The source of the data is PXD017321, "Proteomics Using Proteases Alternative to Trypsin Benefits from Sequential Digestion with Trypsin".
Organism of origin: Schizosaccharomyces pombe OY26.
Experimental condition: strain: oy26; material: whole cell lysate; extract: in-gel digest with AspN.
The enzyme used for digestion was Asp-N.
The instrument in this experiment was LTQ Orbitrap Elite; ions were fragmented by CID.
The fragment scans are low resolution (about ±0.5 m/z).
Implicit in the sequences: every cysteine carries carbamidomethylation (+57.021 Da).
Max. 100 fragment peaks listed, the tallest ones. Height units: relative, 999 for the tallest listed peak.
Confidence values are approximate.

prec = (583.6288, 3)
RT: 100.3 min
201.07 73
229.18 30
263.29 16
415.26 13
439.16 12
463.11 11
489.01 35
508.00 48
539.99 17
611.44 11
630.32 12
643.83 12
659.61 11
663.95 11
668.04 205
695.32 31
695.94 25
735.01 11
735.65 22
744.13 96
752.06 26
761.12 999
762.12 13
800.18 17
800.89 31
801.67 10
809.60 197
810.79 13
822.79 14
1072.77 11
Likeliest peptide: DLWNEDMKNKLVML [good]
Mods: none | Calculated mass: 1747.8637 Da | Mass error: +0.5 ppm | Matched intensity: 82% | Bond coverage: 5 of 13 | Stretches of unproven order: D1-L2, N4-D6, M7-V12
Labelled peaks: a(2) (201.07), b(2) (229.18), y(8)^2 (489.01), y(11)^2 (668.04), b(12)^2 (744.13), y(12)-H2O^2 (752.06), y(12)^2 (761.12), b(13)^2 (809.60)